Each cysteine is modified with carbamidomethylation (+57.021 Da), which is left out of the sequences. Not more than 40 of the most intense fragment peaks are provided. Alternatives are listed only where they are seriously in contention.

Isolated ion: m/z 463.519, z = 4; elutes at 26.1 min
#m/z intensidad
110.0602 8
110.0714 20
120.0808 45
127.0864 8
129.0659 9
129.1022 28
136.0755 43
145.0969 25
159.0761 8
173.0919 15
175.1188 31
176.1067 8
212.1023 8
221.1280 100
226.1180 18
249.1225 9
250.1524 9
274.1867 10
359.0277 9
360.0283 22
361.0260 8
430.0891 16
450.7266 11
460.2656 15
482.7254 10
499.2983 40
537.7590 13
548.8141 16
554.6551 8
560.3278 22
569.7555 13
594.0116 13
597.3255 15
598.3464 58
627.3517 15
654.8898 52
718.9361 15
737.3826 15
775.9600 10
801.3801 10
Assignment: ATGANKIVLRDNVPNLR
Confidence in the match: very strong
Alternative assignments: none
PTMs: none
Chemical formula: C79H139N27O24
Monoisotopic mass: 1850.0486 Da
Matched intensity: 43%
Backbone bonds with an ion: 10 of 16
Protein match: Low-density lipoprotein receptor-related protein 2 (LRP2, P98164)
Protein positions: 1989-2005
Ions assigned: 175.12: y1 | 499.30: y4 | 250.15: y4²⁺ | 548.81: y9²⁺ | 598.35: y10²⁺ | 654.89: y11²⁺ | 718.94: y12²⁺ | 775.96: y13²⁺ | 560.33: y15³⁺ | 594.01: y16³⁺ | 173.09: b2 | 627.35: b12²⁺ | 212.10: b3-H2O | 145.10: a2 | 129.07: internal GA | 159.08: internal TG

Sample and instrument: Organism of origin: Homo sapiens. Experimental condition: material: urine; clinical group: healthy; extract: protein fraction (ultrafiltration retentate, digested); fraction: fraction 7-9; method: LC-MS/MS, Q Exactive. Acquired with HCD fragmentation.